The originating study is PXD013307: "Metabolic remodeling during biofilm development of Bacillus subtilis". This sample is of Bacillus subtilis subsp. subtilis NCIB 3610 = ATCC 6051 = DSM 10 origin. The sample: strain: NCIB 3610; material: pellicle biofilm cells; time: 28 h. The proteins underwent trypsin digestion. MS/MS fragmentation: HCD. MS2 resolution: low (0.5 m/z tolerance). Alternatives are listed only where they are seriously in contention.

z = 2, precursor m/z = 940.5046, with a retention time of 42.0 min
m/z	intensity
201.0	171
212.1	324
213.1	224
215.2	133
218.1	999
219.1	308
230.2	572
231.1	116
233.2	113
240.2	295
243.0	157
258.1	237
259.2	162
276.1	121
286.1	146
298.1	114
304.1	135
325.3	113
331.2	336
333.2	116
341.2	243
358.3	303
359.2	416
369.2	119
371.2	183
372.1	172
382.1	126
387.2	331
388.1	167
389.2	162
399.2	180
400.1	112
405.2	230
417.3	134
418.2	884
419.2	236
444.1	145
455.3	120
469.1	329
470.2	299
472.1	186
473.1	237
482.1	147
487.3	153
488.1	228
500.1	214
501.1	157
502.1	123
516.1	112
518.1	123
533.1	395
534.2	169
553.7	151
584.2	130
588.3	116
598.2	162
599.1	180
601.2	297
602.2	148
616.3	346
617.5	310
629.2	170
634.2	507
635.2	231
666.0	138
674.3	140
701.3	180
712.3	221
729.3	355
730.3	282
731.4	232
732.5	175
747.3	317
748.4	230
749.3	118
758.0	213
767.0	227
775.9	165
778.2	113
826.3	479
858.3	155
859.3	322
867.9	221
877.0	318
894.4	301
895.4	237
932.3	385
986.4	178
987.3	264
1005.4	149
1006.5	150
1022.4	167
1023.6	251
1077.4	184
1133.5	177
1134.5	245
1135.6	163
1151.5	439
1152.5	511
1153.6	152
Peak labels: {"218.1": "y2 +AK", "331.2": "y3 +L", "418.2": "y4 +S", "533.1": "y5 +D", "634.2": "y6 +T", "747.3": "y7 +L", "894.4": "y8 +F", "1022.4": "y9 +Q", "1151.5": "y10 +E", "826.3": "y14(2+)", "230.2": "b2 +KT", "358.3": "b3 +K", "487.3": "b4 +E", "616.3": "b5 +E", "729.3": "b6 +I", "858.3": "b7 +E", "986.4": "b8 +Q", "1133.5": "b9 +F", "212.1": "b2-H2O", "341.2": "b3-NH3", "469.1": "b4-H2O", "598.2": "b5-H2O", "599.1": "b5-NH3", "712.3": "b6-NH3", "588.3": "a5", "701.3": "a6", "932.3": "prec-NH3(2+)", "419.2": "y4 iso1", "534.2": "y5 iso1", "635.2": "y6 iso1"}
Top hit: KTKEEIEQFLTDSLAK
Reliability: 99%
Chemical formula: C83H138N20O29; Calculated monoisotopic mass: 1878.9939 Da; Precursor mass error: +0.4 ppm; Backbone bonds with an ion: 13 of 15; Protein: Thioredoxin-like protein YtpP (ytpP, O34357); Protein's organism: Bacillus subtilis; Order taken from the database: K1-T2, A15-K16